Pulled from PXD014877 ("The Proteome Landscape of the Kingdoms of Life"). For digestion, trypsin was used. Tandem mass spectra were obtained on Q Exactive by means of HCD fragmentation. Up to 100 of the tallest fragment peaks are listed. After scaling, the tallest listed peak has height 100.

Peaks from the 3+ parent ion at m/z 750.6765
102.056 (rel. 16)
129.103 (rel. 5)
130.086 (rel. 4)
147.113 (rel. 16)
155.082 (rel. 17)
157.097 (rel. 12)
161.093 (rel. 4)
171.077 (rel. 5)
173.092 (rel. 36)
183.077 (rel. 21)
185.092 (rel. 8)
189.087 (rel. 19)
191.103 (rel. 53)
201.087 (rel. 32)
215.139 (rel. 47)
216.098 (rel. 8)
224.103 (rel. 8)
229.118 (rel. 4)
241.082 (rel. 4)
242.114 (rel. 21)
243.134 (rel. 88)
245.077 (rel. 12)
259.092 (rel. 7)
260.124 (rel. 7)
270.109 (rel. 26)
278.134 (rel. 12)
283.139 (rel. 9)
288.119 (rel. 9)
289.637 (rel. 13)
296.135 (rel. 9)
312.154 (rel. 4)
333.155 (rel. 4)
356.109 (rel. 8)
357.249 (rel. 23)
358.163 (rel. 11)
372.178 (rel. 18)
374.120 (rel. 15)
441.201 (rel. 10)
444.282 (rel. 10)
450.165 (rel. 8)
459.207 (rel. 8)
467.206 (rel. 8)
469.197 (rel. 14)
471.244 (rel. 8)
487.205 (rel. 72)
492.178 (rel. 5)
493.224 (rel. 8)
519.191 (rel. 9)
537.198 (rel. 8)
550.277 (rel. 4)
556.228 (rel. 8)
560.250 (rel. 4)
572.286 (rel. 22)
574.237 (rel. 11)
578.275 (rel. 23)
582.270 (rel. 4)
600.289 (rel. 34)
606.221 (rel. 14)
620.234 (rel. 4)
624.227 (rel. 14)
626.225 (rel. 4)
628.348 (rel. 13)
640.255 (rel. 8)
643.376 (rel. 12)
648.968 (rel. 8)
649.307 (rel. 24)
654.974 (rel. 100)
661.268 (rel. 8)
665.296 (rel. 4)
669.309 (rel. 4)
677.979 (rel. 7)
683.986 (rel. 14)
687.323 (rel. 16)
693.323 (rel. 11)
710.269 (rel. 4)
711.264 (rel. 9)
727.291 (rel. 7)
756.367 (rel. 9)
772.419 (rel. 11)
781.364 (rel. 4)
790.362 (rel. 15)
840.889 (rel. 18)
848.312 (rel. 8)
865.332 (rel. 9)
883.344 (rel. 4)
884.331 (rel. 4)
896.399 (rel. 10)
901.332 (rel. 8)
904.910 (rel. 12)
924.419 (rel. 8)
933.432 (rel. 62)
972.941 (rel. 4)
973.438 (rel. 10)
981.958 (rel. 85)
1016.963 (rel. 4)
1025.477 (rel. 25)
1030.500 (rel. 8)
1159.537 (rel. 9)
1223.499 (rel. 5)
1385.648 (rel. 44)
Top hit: EASPGQTH[Carbamidomethyl]PEEEEEAQSPLK (confidence 90%)
Mods: carbamidomethylation on H8
Monoisotopic mass: 2249.0084 Da
Error: -0.3 ppm
Explained intensity: 46%
Cleavages seen: 14 of 19
Organism: Gallus gallus
Neutral mass: 2249.008 Da
Fragment annotation:
654.974,y17^3+
981.958,y17^2+
933.432,y16^2+
1385.648,y12
173.092,a2
201.087,b2
270.109,b3-H2O
1025.477,y18^2+
357.249,y3
183.077,b2-H2O
242.114,internal SPG
840.889,y14^2+
102.056,a1
147.113,y1
790.362,y13^2+
683.986,y18^3+
643.376,y6
904.910,y15^2+
693.323,y12^2+
772.419,y7
444.282,y4
973.438,y17-NH3^2+
896.399,y15-NH3^2+
283.139,internal PGQ
288.119,b3
1159.537,y10
1030.500,y9
224.103,internal SPG-H2O
924.419,y16-H2O^2+
260.124,a3
129.103,y1-H2O
1016.963,y18-NH3^2+
130.086,y1-NH3
781.364,y13-H2O^2+
972.941,y17-H2O^2+